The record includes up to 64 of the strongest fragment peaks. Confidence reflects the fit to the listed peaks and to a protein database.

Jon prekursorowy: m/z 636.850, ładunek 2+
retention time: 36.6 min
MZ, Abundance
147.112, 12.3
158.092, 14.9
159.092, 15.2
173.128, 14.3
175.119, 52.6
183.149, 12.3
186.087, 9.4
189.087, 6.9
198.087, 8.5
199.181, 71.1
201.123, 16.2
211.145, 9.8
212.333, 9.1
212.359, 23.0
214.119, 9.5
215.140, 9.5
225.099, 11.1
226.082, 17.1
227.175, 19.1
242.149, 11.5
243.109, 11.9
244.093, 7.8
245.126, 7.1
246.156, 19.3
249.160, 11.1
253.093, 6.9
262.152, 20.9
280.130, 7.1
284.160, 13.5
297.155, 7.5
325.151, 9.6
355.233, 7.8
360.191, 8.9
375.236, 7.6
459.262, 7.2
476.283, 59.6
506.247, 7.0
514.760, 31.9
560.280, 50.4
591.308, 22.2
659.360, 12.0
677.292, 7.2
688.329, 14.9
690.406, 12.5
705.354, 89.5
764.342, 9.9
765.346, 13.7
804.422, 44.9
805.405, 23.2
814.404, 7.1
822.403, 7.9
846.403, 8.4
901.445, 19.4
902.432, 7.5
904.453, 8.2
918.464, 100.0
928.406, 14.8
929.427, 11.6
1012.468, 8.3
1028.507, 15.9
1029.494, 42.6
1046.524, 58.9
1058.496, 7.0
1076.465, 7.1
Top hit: LLQNVNDTLSR (very strong, 99%)
Modifications: none
Elemental formula: C53H93N17O19
Share of listed intensity explained: 63%
Cleavages seen: 9 of 10
Protein match: E3 ubiquitin-protein ligase TRIM38 (TRIM38, O00635)
Protein positions: 244-254
Stretches of unproven order: none
Fragment ions: {"918.464": "y8", "705.354": "y6", "199.181": "a2", "476.283": "y4", "1046.524": "y9", "175.119": "y1", "804.422": "y7", "1029.494": "y9-NH3", "514.760": "y9-H2O^2+", "591.308": "y5", "262.152": "y2", "901.445": "y8-NH3", "227.175": "b2", "201.123": "int. LS", "1028.507": "y9-H2O", "688.329": "y6-NH3", "158.092": "y1-NH3", "173.128": "int. LS-CO", "243.109": "int. QN", "242.149": "int. LQ", "215.140": "int. TL", "214.119": "int. NV", "355.233": "b3", "375.236": "y3", "245.126": "y2-NH3"}

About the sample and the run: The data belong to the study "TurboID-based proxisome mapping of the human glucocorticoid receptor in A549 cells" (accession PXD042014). organism=Homo sapiens. Recorded for this sample: strain: A549; material: cells; extract: streptavidin pull-down of biotinylated proteins. For digestion, trypsin was used. Mass spectrometer Q Exactive HF, fragmentation HCD.